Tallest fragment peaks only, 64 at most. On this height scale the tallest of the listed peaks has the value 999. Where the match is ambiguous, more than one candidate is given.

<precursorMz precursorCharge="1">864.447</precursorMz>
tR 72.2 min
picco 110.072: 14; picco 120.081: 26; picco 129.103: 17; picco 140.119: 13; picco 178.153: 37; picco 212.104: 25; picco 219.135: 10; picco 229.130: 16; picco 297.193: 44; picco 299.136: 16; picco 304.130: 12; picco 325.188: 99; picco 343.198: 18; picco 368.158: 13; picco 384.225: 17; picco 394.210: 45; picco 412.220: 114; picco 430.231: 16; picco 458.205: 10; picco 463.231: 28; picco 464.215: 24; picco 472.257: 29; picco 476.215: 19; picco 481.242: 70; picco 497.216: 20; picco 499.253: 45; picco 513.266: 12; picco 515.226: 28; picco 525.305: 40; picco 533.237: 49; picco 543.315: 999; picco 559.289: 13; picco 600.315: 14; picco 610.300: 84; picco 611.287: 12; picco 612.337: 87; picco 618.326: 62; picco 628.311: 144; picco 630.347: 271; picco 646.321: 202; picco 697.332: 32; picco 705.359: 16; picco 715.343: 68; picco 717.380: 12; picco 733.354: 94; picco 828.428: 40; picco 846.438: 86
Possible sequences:
  FSSPGGLSL: 99%
Chemical formula: C39H61N9O13; Matched intensity: 78%; Protein match: Myocyte-specific enhancer factor 2D (MEF2D, Q14814); Protein's organism: Homo sapiens
Labelled peaks:
ion	m/z
F immonium	120.08
int PGG	212.10
y2	219.14
int SPGG	299.14
int PGGL	325.19
int PGGLS	412.22
b5-H2O	458.21
b5	476.22
b6-H2O	515.23
y6-H2O	525.31
b6	533.24
y6	543.32
y7-H2O	612.34
a7	618.33
b7-H2O	628.31
y7	630.35
b7	646.32
a8	705.36
b8-H2O	715.34
y8	717.38
b8	733.35
precursor-H2O	846.44

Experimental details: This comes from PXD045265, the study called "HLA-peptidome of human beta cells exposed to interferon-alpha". Sampled organism(s): Homo sapiens. Immunopeptidomics of the human ECN90 beta-cell line, resting or exposed to interferon-alpha, to see how the cytokine changes the HLA class I peptide repertoire. Only interferon-alpha-treated runs are present in this subset, with biological replicates split into odd and even HPLC fractions. HLA-I immunoprecipitation with W6/32 antibody, peptides eluted in 10% acetic acid, fractionated by RP-HPLC (odd/even pools), analysed on Ultimate 3000 RSLCnano with Fusion Lumos, C18 column, DDA, label-free. The sample: strain: ECN90 beta-cell line; material: pancreatic beta cells; treatment: interferon-alpha; fraction: even HPLC fractions pool. No digest: the peptides were measured without adding a protease.